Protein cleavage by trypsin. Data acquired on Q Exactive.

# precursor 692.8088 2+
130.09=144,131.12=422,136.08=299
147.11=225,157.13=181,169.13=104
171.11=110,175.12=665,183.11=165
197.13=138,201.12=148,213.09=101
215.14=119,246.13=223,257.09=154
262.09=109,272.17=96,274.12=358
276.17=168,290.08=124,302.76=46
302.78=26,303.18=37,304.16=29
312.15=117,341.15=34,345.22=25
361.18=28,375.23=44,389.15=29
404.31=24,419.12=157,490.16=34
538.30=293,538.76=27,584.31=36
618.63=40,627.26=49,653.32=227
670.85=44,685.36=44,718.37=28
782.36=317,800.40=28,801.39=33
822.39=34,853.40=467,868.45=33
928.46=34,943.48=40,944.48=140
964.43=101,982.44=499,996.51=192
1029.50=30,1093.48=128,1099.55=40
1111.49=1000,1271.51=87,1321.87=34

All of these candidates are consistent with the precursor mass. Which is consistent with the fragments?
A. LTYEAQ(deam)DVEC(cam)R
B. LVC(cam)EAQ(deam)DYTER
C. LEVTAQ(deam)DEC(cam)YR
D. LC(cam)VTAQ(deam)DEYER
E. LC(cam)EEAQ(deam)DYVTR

E
b and y ions matched to peaks: 3 for A, 3 for B, 3 for C, 5 for D and 11 for E.

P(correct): 99%
Explained peaks: y9 at 1111.49; y1 at 175.12; y8 at 982.44; y7 at 853.40; b2 at 274.12; y6 at 782.36; Imm-Y at 136.08; y4 at 538.30; y5 at 653.32; a2 at 246.13; y2 at 276.17; internal VT-H2O at 183.11; internal C(cam)EE at 419.12; internal VT at 201.12; y9-H2O at 1093.48; internal C(cam)E at 290.08; internal C(cam)E-CO at 262.09; y8-H2O at 964.43; y10 at 1271.51; y10-H2O++ at 627.26; y3 at 375.23; internal C(cam)EEA at 490.16